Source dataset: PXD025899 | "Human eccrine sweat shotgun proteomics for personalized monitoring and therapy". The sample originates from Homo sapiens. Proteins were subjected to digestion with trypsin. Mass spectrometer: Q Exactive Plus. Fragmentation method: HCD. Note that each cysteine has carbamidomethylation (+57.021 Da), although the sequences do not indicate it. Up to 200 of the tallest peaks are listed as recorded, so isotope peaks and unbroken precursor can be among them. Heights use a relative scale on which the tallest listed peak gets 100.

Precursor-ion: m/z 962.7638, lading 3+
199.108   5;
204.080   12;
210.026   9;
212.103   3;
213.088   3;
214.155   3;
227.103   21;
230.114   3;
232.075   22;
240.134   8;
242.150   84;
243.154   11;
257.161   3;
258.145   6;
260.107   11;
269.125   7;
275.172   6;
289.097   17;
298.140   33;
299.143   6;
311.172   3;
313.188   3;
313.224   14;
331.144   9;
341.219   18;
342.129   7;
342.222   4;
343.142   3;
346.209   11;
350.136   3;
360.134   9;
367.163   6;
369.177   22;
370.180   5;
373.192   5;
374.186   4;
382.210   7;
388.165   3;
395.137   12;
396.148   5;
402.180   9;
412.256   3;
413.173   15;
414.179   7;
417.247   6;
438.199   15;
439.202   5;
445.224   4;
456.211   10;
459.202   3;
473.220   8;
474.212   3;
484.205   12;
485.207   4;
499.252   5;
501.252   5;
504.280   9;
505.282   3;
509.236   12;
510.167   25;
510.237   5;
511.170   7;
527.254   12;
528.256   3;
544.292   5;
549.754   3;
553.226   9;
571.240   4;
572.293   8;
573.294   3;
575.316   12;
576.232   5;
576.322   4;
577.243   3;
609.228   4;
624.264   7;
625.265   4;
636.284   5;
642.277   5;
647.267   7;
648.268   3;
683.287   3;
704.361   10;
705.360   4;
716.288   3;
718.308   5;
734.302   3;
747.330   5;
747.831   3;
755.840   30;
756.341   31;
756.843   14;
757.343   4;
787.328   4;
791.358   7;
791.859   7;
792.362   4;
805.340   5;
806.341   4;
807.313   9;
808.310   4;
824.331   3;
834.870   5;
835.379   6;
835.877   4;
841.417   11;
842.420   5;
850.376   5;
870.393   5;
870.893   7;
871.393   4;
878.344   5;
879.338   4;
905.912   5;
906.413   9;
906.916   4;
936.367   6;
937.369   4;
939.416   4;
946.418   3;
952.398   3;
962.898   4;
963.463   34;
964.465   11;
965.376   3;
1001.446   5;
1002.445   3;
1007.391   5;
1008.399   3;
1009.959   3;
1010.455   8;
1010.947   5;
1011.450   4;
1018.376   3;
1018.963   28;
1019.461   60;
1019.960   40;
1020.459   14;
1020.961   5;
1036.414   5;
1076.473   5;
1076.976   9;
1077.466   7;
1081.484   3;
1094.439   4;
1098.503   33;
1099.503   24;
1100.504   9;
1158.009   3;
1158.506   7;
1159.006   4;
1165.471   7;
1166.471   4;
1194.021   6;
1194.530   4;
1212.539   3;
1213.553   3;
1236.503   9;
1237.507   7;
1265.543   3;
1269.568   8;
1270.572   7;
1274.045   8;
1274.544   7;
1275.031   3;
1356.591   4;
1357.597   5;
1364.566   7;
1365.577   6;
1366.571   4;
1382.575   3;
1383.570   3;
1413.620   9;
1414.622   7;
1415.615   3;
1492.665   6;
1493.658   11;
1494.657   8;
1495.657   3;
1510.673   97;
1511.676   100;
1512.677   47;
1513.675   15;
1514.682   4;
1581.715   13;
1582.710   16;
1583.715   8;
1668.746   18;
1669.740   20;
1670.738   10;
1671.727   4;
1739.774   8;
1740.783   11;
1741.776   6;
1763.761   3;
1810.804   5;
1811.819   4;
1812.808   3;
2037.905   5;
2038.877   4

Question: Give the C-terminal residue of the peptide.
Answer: Lysine, i.e. K.

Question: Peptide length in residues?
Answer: The peptide has 29 residues.

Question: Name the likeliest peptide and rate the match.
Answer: GALVCAYDPEAASAPGSGNPCHEASAAQK
Estimated probability: 0.99

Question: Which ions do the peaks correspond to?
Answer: int(AAS-H2O) = 212.103 | a3 = 214.155 | int(AAS) = 230.114 | b3 = 242.150 | b3 isotope = 243.154 | y2-H2O = 257.161 | y2-NH3 = 258.145 | int(GNP) = 269.125 | y2 = 275.172 | int(PEA) = 298.140 | int(PEA) isotope = 299.143 | a4 = 313.224 | int(VCA) = 331.144 | b4 = 341.219 | int(DPE) = 342.129 | b4 isotope = 342.222 | y3 = 346.209 | int(AYD) = 350.136 | int(PEAA) = 369.177 | int(PEAA) isotope = 370.180 | int(LVC) = 373.192 | int(CAY) = 395.137 | y4 = 417.247 | int(PEAAS) = 456.211 | b5 = 501.252 | y5 = 504.280 | y5 isotope = 505.282 | int(CAYD) = 510.167 | int(CAYD) isotope = 511.170 | a6 = 544.292 | y10++ = 549.754 | b6 = 572.293 | b6 isotope = 573.294 | y6 = 575.316 | y6 isotope = 576.322 | y7 = 704.361 | y7 isotope = 705.360 | y15-NH3++ = 747.330 | y15-NH3++ isotope = 747.831 | y15++ = 755.840 | y15++ isotope = 756.341 | y15++ 2nd isotope = 756.843 | y15++ 3rd isotope = 757.343 | y16++ = 791.358 | y16++ isotope = 791.859 | y16++ 2nd isotope = 792.362 | y17++ = 834.870 | y17++ isotope = 835.379 | y17++ 2nd isotope = 835.877 | y8 = 841.417 | y8 isotope = 842.420 | b8 = 850.376 | y18++ = 870.393 | y18++ isotope = 870.893 | y18++ 2nd isotope = 871.393 | y19++ = 905.912 | y19++ isotope = 906.413 | y19++ 2nd isotope = 906.916 | y9 = 1001.446 | y9 isotope = 1002.445 | y21-H2O++ = 1009.959 | y21-NH3++ = 1010.455 | y21++ = 1018.963 | y21++ isotope = 1019.461 | y21++ 2nd isotope = 1019.960 | y21++ 3rd isotope = 1020.459 | b10 = 1076.473 | y10-NH3 = 1081.484 | y10 = 1098.503 | y10 isotope = 1099.503 | y10 2nd isotope = 1100.504 | y23++ = 1158.009 | y23++ isotope = 1158.506 | y23++ 2nd isotope = 1159.006 | y11 = 1212.539 | y11 isotope = 1213.553 | y12 = 1269.568 | y12 isotope = 1270.572 | y13 = 1356.591 | y13 isotope = 1357.597 | y14 = 1413.620 | y14 isotope = 1414.622 | y14 2nd isotope = 1415.615 | y15-H2O = 1492.665 | y15-NH3 = 1493.658 | y15-NH3 isotope = 1494.657 | y15-NH3 2nd isotope = 1495.657 | y15 = 1510.673 | y15 isotope = 1511.676 | y15 2nd isotope = 1512.677 | y15 3rd isotope = 1513.675 | y16 = 1581.715 | y16 isotope = 1582.710 | y16 2nd isotope = 1583.715 | y17 = 1668.746 | y17 isotope = 1669.740 | y17 2nd isotope = 1670.738 | y18 = 1739.774 | y18 isotope = 1740.783 | y18 2nd isotope = 1741.776 | y19 = 1810.804 | y19 isotope = 1811.819 | y19 2nd isotope = 1812.808

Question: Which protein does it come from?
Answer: Dermcidin (DCD, P81605), residues 14 to 42.